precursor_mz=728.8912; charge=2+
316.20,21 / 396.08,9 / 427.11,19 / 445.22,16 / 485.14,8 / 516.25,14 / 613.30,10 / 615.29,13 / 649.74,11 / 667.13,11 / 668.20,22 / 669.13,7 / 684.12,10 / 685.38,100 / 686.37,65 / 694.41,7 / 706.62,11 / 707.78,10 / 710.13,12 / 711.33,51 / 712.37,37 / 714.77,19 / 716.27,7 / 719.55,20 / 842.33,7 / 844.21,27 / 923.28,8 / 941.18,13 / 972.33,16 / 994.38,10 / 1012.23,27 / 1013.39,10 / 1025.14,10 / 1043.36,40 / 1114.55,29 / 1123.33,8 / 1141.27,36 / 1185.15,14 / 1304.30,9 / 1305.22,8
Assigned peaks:
316.20,y2 +YK[Label:13C(6)]
445.22,y3 +E
516.25,y4 +A
615.29,y5 +V
844.21,y7 +TQ
972.33,y8 +Q
1043.36,y9 +A
1114.55,y10 +A
649.74,y12(2+) +LA
685.38,y13(2+) +A
485.14,b6
613.30,b7 +Q
842.33,b9 +TQ
941.18,b10 +V
1012.23,b11 +A
1141.27,b12 +E
1304.30,b13 +Y
427.11,y3-H2O
396.08,b5-H2O
923.28,b10-H2O
994.38,b11-H2O
1123.33,b12-H2O
719.55,parent-H2O(2+)
1013.39,b11 M+1
1305.22,b13 M+1
Top hit: SALAAAQTQVAEYK[Label:13C(6)], 0.99
Modified residues: a heavy SILAC label on K14
Chemical formula: C57[13C]6H103N17O22
Calculated mass: 1455.7665 Da
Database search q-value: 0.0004
Protein match: Golgi integral membrane protein 4 (Golim4, D3YVW2)
Organism: Mus musculus
Neutral mass: 1455.768 Da
Stretches of unproven order: L3-A4, T8-Q9

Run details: The origin of the sample is Mus musculus. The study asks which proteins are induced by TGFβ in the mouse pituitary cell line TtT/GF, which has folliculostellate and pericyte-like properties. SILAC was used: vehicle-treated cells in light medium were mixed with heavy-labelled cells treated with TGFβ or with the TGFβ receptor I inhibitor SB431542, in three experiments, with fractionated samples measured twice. Conditions of this sample: strain: TtT/GF; material: cultured cells; silac mix: vehicle (light) and TGFβ (heavy); fraction: fraction 9. Digestion protease: trypsin. Tandem mass spectra were obtained on LTQ Orbitrap. Expect fragment mass errors of up to 0.5 m/z.